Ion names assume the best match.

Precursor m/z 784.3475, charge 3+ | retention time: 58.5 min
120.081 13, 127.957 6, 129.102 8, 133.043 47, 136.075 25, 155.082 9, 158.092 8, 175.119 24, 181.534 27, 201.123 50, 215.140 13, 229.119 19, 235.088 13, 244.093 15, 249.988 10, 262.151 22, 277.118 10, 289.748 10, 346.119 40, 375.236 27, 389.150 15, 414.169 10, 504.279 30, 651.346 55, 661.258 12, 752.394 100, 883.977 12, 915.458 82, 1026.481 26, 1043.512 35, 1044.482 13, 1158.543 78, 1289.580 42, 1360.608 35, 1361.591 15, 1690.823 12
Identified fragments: [(175.119, "y1 +R"), (262.151, "y2 +S"), (375.236, "y3 +L"), (504.279, "y4 +E"), (651.346, "y5 +F"), (752.394, "y6 +T"), (915.458, "y7 +Y"), (1043.512, "y8 +Q"), (1158.543, "y9 +D"), (1289.580, "y10 +M"), (1360.608, "y11 +A"), (229.119, "b2 +DL"), (389.150, "b3 +C(cam)"), (661.258, "b6 +GQS"), (158.092, "y1-NH3"), (1026.481, "y8-NH3"), (201.123, "a2"), (244.093, "internal DQ"), (277.118, "internal FE"), (346.119, "internal C(cam)GQ"), (120.081, "immonium F"), (133.043, "immonium C(cam)"), (136.075, "immonium Y")]
Call: DLC(cam)GQSTTQAMDQYTFELSR (high)
Molecular formula: C97H151N27O37S2
Share of listed intensity explained: 83%
Cleavages seen: 14 of 19
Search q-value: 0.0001
From protein: Vitamin D-binding protein (Gc, P21614)
Observed mass: 2350.021 Da
Stretches of unproven order: D1-L2, G4-S6, T7-Q9

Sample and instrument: Sample source (organism): Mus musculus. The study asks how loss of the microfibril protein MFAP-2 affects the extracellular matrix in fibrotic mouse liver. Livers from Mfap2 knockout mice and wild-type littermates, both given carbon tetrachloride (CCl4) for 8 weeks, were decellularized, and the insoluble matrisome of the scaffolds was compared by label-free proteomics. Experimental condition: material: liver extracellular matrix scaffold; genotype: wild type (Mfap2+/+ littermate); treatment: carbon tetrachloride (CCl4) injection; time: 8 weeks of CCl4; extract: decellularized insoluble matrix, in-solution digest. The peptides come from proteins digested with trypsin. Fragment spectra were generated by HCD and measured on LTQ Orbitrap Elite.